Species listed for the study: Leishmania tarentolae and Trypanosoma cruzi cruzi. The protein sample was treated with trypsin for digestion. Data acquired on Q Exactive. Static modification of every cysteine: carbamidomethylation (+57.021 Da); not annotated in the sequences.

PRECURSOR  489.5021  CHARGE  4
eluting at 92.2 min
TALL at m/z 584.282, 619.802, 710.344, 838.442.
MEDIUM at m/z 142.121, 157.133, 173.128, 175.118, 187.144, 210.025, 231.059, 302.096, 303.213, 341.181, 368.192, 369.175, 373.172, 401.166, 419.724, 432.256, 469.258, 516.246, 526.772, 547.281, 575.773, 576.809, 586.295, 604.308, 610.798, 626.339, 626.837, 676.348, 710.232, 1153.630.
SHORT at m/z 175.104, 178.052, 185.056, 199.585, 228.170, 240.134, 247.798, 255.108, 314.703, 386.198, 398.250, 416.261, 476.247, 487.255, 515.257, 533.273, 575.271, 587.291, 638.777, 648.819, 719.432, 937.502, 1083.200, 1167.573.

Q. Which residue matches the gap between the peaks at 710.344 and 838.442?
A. A gap of 128.098 fits lysine (K), residue mass 128.095.

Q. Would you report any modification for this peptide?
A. Yes. Mods: deamidation on N9.

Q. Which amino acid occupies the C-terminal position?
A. R (arginine).

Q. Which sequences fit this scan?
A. QGSLFAIAN(deam)DVKYDEKR, near certain

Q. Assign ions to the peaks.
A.
mz,ion
175.118,y1
303.213,y2
432.256,y3
547.281,y4
710.344,y5
838.442,y6
419.724,y6^2
937.502,y7
469.258,y7^2
526.772,y8^2
1167.573,y9
584.282,y9^2
619.802,y10^2
676.348,y11^2
386.198,b4
533.273,b5
604.308,b6
575.271,y9-18^2
575.773,y9-17^2
610.798,y10-18^2
255.108,b3-18
368.192,b4-18
369.175,b4-17
515.257,b5-18
516.246,b5-17
586.295,b6-18
228.170,int(VK)
231.059,int(N(deam)D)
302.096,int(AN(deam)D)
373.172,int(DEK)
401.166,int(AN(deam)DV)

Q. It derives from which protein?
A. 30S ribosomal protein S8 (C3747_2g599, A0A2V2XTC2, Trypanosoma cruzi), residues 39 to 55; it is shared, with other genes numbering 4.

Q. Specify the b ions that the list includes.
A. b4, b5 and b6.